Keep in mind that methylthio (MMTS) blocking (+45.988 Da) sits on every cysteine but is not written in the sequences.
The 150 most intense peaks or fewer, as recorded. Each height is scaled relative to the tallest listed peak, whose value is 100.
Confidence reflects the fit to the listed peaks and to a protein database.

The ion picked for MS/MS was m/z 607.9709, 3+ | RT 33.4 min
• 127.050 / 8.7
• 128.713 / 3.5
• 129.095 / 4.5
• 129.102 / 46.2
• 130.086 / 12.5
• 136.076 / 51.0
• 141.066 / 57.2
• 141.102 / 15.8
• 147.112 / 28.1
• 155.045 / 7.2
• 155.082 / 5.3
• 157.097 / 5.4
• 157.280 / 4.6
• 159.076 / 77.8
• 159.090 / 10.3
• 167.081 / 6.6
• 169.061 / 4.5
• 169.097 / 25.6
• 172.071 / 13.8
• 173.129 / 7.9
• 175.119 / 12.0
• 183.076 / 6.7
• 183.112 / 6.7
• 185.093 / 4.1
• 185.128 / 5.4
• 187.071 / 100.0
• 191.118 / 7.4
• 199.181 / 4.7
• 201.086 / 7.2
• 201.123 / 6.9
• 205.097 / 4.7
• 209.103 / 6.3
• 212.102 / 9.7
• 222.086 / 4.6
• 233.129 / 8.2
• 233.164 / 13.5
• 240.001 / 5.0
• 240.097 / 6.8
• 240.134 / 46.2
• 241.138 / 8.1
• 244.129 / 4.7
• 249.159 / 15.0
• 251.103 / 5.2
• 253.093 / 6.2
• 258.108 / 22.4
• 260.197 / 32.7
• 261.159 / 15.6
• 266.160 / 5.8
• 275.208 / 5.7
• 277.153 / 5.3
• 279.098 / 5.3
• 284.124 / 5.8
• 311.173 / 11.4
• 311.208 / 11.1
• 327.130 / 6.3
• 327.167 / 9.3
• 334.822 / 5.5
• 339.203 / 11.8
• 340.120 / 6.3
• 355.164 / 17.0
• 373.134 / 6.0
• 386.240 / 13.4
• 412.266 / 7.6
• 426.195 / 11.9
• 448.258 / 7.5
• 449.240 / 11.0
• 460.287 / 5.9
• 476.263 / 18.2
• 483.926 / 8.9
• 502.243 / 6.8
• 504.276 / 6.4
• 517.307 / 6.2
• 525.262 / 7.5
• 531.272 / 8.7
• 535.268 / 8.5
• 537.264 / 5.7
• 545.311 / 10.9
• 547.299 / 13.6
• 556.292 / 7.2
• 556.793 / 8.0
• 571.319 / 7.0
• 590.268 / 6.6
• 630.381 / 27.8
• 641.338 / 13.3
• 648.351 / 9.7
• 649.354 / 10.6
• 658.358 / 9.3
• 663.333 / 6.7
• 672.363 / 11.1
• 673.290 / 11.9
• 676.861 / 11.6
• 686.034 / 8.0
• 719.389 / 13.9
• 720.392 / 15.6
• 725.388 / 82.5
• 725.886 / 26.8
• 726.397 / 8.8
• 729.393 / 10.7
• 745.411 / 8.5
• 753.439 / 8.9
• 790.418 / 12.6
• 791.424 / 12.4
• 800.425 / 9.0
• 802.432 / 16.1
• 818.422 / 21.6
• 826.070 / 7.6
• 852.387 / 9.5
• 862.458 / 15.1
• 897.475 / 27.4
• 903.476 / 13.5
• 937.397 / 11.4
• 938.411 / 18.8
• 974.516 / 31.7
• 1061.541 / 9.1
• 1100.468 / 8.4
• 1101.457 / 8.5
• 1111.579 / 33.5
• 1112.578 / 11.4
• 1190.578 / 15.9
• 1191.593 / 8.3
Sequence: GEADPAAVHATGN(deam)GLAEIK 0.99
Mods: deamidation on N13 | Molecular formula: C77H124N22O29 | Share of listed intensity explained: 46% | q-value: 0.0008 | Observed mass: 1820.891 Da
Peak assignments: 129.102 is y1-H2O, 130.086 is y1-NH3, 147.112 is y1, 159.076 is a2, 169.061 is b2-H2O, 187.071 is b2, 240.097 is b3-H2O, 240.134 is internal PAA, 241.138 is internal PAA M+1, 258.108 is b3, 260.197 is y2, 284.124 is internal ADP, 339.203 is internal PAAV, 355.164 is internal ADPA, 373.134 is b4, 476.263 is internal PAAVH, 547.299 is internal PAAVHA, 556.292 is y11 2+, 556.793 is y11 2+ M+1, 630.381 is y6, 641.338 is y13 2+, 676.861 is y14 2+, 725.388 is y15 2+, 725.886 is y15 2+ M+1, 745.411 is y7, 802.432 is y8, 818.422 is y17 2+, 903.476 is y9, 974.516 is y10, 1111.579 is y11, 1112.578 is y11 M+1

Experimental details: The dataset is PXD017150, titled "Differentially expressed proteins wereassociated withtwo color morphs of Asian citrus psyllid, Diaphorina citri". Biological source: Diaphorina citri. Enzyme: trypsin. The peptides were measured on Q Exactive.